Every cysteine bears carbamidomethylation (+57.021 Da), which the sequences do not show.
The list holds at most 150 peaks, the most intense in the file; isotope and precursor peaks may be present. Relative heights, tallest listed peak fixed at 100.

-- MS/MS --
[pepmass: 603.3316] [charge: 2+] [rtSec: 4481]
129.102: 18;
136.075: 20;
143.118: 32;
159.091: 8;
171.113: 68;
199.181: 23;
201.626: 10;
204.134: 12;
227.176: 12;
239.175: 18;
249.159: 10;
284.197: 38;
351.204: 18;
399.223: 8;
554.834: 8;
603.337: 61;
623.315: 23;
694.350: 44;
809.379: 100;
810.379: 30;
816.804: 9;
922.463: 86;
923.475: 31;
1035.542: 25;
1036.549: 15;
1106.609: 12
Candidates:
- VAILDAGSQFGK 0.99
Modifications: none | Calculated monoisotopic mass: 1204.6452 Da | Precursor error: +2.9 ppm | Explained intensity: 74% | Bonds covered: 7 of 11 | Species: Hypsibius exemplaris | Neutral mass: 1204.649 Da | Residues the ladder does not order: V1-A2, G7-Q9, G11-K12
Labelled peaks: {"129.102": "y1-H2O", "143.118": "a2", "171.113": "b2", "199.181": "internal-IL-CO", "204.134": "y2", "227.176": "internal-IL", "284.197": "b3", "351.204": "y3", "623.315": "y6", "694.350": "y7", "809.379": "y8", "810.379": "y8 M+1", "922.463": "y9", "1035.542": "y10", "1036.549": "y10 M+1"}

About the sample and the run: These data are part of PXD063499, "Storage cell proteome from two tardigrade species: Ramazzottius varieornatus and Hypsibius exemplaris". Species listed for the study: Ramazzottius varieornatus and Hypsibius exemplaris. Sample conditions: material: storage cells; treatment: starved 48 h. The proteins were cleaved with trypsin. Instrument = Orbitrap Exploris 480; fragmentation = HCD.